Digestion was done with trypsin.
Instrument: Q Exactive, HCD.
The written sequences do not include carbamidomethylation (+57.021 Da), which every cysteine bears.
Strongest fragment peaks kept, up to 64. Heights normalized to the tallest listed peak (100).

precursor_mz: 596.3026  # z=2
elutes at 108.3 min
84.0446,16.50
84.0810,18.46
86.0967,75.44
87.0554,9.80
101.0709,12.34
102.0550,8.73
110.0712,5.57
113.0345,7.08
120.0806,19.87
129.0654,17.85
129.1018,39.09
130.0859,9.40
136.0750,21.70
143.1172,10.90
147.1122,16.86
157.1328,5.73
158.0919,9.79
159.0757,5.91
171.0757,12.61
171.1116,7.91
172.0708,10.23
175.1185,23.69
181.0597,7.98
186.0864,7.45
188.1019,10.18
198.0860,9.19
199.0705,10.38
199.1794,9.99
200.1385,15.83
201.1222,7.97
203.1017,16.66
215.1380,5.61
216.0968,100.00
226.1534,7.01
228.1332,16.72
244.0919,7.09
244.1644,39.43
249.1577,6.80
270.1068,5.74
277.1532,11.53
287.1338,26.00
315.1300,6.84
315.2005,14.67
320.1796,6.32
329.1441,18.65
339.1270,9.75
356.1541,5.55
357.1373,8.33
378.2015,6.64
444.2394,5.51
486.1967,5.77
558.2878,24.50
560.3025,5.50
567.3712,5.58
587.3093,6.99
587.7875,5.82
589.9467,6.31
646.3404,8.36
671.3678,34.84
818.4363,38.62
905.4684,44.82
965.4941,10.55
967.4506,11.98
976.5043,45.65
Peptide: TNASFINEAPK (99%)
Modified residues: none; Formula: C52H82N14O18; Precursor error: -2.1 ppm; Cleavages seen: 9 of 10; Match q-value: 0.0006; Peptide ends: one end was not made by the enzyme; Order not fixed by the main ion series: T1-N2
Peak assignments: 147.11 is y1; 244.16 is y2; 315.20 is y3; 444.24 is y4; 558.29 is y5; 671.37 is y6; 818.44 is y7; 905.47 is y8; 976.50 is y9; 216.10 is b2; 287.13 is b3; 129.10 is y1-H2O; 130.09 is y1-NH3; 226.15 is y2-H2O; 198.09 is b2-H2O; 199.07 is b2-NH3; 270.11 is b3-NH3; 356.15 is b4-H2O; 357.14 is b4-NH3; 188.10 is a2; 587.79 is precursor-NH3^2; 158.09 is int. NA-CO; 159.08 is int. AS; 186.09 is int. NA; 200.14 is int. IN-CO; 228.13 is int. IN; 244.09 is int. NE; 315.13 is int. NEA; 84.04 is imm. E-H2O; 84.08 is imm. K-NH3; 86.10 is imm. L/I; 87.06 is imm. N; 102.06 is imm. E; 120.08 is imm. F